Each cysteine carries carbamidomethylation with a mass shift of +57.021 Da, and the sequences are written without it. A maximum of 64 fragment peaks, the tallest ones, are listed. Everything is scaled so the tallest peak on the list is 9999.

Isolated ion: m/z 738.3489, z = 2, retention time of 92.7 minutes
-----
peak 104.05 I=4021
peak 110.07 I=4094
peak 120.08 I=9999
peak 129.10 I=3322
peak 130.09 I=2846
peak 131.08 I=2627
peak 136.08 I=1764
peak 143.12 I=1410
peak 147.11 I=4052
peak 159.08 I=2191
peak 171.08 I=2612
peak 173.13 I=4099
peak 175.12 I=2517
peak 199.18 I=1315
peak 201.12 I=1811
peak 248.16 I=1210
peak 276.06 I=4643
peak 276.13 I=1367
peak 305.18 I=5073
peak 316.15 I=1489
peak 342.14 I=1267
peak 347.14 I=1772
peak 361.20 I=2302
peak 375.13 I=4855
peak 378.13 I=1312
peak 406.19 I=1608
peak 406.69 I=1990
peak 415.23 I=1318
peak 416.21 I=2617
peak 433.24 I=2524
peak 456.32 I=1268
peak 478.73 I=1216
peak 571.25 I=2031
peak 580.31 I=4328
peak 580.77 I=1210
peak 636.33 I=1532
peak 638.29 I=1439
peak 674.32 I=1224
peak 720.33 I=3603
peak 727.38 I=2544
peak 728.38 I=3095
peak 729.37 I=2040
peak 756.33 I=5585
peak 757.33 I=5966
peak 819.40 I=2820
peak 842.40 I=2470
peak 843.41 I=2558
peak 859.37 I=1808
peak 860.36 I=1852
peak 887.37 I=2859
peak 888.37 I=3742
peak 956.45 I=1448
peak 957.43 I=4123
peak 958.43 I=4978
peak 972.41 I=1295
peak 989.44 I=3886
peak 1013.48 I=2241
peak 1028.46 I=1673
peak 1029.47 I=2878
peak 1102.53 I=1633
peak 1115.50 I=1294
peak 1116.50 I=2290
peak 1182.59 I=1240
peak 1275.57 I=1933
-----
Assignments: 110.07 -> immonium H, 120.08 -> immonium F, 173.13 -> a2, 175.12 -> y1, 201.12 -> b2, 316.15 -> b3, 361.20 -> y2, 478.73 -> y7++, 580.77 -> y9++, 638.29 -> y10++, 720.33 -> y5, 819.40 -> y6, 956.45 -> y7, 1013.48 -> y8, 1115.50 -> b10, 1275.57 -> y10
Proposed sequence: TVDFGHVTEEWR
Estimated confidence: 99%
Mods: none | Monoisotopic mass: 1474.6841 Da | Error: -0.6 ppm | Explained intensity: 26% | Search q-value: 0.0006 | Species: Mus musculus | Termini: one end was not made by the enzyme | Residues the ladder does not order: T1-V2, T8-E10

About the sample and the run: The sample was taken from Mus musculus. Sample details: genotype: wild type. Proteolysis: trypsin. Peptides were fragmented with HCD and the spectra were recorded on Q Exactive Plus.